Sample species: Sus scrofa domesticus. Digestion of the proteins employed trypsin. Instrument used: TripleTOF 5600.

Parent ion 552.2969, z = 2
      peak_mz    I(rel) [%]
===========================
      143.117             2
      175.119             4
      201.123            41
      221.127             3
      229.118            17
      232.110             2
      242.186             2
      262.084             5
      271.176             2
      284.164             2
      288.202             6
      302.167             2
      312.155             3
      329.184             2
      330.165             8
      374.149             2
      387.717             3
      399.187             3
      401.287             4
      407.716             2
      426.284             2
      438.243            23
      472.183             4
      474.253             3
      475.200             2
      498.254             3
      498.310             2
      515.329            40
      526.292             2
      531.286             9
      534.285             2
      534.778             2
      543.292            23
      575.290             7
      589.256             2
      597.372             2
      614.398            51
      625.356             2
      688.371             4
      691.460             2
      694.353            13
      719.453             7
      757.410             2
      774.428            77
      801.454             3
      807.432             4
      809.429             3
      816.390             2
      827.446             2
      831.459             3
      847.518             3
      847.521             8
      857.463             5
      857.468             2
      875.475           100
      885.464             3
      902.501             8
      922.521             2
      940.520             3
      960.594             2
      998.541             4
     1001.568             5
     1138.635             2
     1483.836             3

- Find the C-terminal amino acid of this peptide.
  Arginine, R.

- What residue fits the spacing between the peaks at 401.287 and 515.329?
  The gap is 114.042, which matches asparagine (N), residue mass 114.043.

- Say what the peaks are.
  175.12 = y1 | 288.20 = y2 | 401.29 = y3 | 515.33 = y4 | 614.40 = y5 | 774.43 = y6 | 387.72 = y6++ | 875.48 = y7 | 438.24 = y7++ | 229.12 = b2 | 330.17 = b3 | 816.39 = b7 | 271.18 = y2-NH3 | 597.37 = y5-NH3 | 857.47 = y7-H2O | 312.16 = b3-H2O | 472.18 = b4-H2O | 201.12 = a2 | 302.17 = a3 | 543.29 = p-H2O++ | 262.08 = int(TC(cam)) | 374.15 = int(C(cam)VN)

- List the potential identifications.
  DLTC(cam)VNLLR (very high, 99%)

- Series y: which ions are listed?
  y1, y2, y3, y4, y5, y6 and y7.

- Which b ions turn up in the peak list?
  b2, b3 and b7.

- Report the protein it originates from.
  Lipocalin/cytosolic fatty-acid binding domain-containing protein (LCN5, A0A8D0QY00), residues 324 to 332 (shared; other genes: 2).